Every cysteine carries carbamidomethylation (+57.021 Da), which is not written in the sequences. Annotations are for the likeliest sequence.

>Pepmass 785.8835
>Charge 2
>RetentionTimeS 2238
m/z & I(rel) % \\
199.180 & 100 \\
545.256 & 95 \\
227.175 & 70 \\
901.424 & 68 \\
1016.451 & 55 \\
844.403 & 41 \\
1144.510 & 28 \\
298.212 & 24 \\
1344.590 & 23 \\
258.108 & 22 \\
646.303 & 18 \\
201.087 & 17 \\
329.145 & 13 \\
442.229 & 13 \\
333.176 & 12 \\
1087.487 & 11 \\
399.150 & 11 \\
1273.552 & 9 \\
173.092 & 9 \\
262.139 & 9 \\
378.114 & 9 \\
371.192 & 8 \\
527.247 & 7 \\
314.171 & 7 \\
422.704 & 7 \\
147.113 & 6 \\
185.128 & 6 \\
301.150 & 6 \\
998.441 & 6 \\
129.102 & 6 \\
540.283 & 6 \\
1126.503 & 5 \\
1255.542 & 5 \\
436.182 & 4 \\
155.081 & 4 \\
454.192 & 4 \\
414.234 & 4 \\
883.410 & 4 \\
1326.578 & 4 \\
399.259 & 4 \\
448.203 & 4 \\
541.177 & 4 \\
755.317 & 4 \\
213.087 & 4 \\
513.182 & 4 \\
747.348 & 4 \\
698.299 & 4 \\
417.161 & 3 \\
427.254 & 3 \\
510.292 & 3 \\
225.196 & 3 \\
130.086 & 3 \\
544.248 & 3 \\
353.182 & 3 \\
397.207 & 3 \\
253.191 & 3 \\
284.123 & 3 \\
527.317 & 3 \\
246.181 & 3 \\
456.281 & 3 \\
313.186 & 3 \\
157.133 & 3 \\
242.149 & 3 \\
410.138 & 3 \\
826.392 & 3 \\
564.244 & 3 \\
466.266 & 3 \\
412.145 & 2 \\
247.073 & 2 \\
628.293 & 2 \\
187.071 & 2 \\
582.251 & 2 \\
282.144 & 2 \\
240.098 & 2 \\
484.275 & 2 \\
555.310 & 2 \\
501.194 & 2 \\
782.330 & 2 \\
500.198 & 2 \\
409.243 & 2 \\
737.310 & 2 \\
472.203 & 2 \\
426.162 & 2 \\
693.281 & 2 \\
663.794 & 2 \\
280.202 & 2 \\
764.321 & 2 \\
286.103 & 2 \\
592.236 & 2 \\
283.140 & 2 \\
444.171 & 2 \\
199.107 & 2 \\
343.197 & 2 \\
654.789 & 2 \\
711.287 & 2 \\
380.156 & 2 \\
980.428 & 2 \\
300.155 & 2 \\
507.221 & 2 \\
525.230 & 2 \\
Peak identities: y1 (147.113) | y2 (262.139) | y3 (333.176) | y4 (448.203) | y5 (545.256) | y6 (646.303) | y7 (747.348) | y8 (844.403) | y8^2+ (422.704) | y9 (901.424) | y10 (1016.451) | y11 (1087.487) | y11^2+ (544.248) | y12 (1144.510) | y13 (1273.552) | y14 (1344.590) | b2 (227.175) | b3 (298.212) | b4 (427.254) | b5 (484.275) | b6 (555.310) | y1-18 (129.102) | y1-17 (130.086) | y5-18 (527.247) | y6-18 (628.293) | y8-18 (826.392) | y9-18 (883.410) | y10-18 (998.441) | y12-18 (1126.503) | y12-17^2+ (564.244) | y13-18 (1255.542) | y14-18 (1326.578) | y14-18^2+ (663.794) | b3-18 (280.202) | b4-18 (409.243) | b5-18 (466.266) | a2 (199.180) | a4 (399.259) | a5 (456.281) | a6 (527.317) | internal-GP (155.081) | internal-IA-28 (157.133) | internal-AE-28 (173.092) | internal-IA (185.128) | internal-EG (187.071) | internal-PT (199.107) | internal-AE (201.087) | internal-PD (213.087) | internal-AEG-18 (240.098) | internal-AEG (258.108) | internal-PTT-18 (282.144) | internal-PDA (284.123) | internal-PTT (300.155) | internal-IAE (314.171) | internal-AEGA (329.145) | internal-IAEG (371.192) | internal-PTTP (397.207) | internal-PDAD (399.150)
Putative peptide: IIAEGAN[+0.9840]GPTTPDADK, confident
Precursor error: +0.1 ppm; Share of listed intensity explained: 86%; Neutral mass: 1569.752 Da

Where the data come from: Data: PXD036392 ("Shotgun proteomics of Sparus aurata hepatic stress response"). Source organism: Sparus aurata. The sample: material: liver; trial: overcrowding; time: 54 days. Enzyme: trypsin. The experiment used Q Exactive as its mass spectrometer.